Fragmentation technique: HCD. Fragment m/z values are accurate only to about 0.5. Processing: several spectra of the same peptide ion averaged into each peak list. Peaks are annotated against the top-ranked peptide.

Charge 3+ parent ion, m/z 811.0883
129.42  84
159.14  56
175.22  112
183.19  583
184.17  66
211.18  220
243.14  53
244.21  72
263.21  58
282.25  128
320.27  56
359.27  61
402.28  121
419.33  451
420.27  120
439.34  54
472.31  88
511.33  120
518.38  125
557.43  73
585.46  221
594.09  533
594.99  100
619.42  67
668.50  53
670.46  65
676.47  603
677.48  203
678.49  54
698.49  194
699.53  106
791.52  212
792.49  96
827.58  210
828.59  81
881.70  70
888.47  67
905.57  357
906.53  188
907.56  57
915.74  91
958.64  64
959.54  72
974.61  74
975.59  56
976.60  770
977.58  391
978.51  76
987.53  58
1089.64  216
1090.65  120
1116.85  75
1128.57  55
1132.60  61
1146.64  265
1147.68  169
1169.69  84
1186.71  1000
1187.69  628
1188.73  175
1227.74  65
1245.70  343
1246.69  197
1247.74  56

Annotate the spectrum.
175.22 y1 +R | 419.33 y3 +PF | 518.38 y4 +V | 619.42 y5 +T | 676.47 y6 +G | 791.52 y7 +D | 905.57 y8 +N | 976.60 y9 +A | 1186.71 y11 +PI | 594.09 y11^2+ | 244.21 b2 +KD | 359.27 b3 +D | 472.31 b4 +I | 585.46 b5 +L | 698.49 b6 +L | 827.58 b7 +E | 974.61 b8 +F | 1146.64 b10 +DG | 1245.70 b11 +V | 402.28 y3-NH3 | 888.47 y8-NH3 | 958.64 y9-H2O | 959.54 y9-NH3 | 1169.69 y11-NH3 | 1128.57 b10-H2O | 1227.74 b11-H2O | 557.43 a5 | 670.46 a6 | 1089.64 y10 or b9 | 420.27 y3 M+1 | 677.48 y6 M+1 | 699.53 b6 M+1 | 792.49 y7 M+1 | 828.59 b7 M+1 | 906.53 y8 M+1 | 975.59 b8 M+1 | 977.58 y9 M+1 | 1147.68 b10 M+1 | 1187.69 y11 M+1 | 1246.69 b11 M+1

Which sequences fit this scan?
{"KDDILLEFDGVPIANDGTVPFR": "confident"}

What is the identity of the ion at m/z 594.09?
m/z 594.09 represents y11^2+, namely the last 11 residues (PIANDGTVPFR), charge 2+.

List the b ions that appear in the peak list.
b2, b3, b4, b5, b6, b7, b8, b10 and b11.

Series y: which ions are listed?
y1, y3, y4, y5, y6, y7, y8, y9 and y11.

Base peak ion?
m/z 1186.71 is assigned as y11, that is, the last 11 residues (PIANDGTVPFR), charge 1+.